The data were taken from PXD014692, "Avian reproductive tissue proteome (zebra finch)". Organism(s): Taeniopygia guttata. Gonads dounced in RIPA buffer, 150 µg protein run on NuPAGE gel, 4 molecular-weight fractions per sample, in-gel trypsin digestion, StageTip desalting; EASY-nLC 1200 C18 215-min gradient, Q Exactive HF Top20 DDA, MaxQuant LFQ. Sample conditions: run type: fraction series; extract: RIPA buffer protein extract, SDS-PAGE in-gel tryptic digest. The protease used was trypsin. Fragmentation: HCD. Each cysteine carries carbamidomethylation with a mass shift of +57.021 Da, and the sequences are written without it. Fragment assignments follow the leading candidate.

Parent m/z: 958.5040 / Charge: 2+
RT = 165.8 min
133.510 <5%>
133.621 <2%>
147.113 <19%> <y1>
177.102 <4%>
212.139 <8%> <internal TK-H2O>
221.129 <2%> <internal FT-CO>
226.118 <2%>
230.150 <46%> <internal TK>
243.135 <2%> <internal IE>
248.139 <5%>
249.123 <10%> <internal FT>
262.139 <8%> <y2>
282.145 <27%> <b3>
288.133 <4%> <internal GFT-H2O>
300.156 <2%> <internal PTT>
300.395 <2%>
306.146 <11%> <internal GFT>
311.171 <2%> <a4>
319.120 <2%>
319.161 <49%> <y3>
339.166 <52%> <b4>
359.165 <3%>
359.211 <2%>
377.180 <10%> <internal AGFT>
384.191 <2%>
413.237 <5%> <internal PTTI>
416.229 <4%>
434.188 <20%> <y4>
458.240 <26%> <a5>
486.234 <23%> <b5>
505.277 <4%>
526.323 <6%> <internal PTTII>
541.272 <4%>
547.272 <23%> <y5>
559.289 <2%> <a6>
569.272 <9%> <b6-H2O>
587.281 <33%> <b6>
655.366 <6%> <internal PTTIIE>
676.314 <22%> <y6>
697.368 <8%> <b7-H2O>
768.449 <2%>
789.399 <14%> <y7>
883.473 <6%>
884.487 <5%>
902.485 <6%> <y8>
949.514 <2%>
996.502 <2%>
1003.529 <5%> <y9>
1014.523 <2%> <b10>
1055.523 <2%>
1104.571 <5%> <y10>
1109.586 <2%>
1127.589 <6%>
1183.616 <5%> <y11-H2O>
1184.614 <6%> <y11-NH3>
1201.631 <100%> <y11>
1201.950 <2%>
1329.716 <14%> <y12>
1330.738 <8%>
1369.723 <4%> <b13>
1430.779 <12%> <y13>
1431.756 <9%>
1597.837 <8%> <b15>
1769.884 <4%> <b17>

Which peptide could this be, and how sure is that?
- [Gln->pyro-Glu]-QVAGFTKPTTIIELDGDK	firm

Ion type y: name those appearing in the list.
y1, y2, y3, y4, y5, y6, y7, y8, y9, y10, y11, y12 and y13.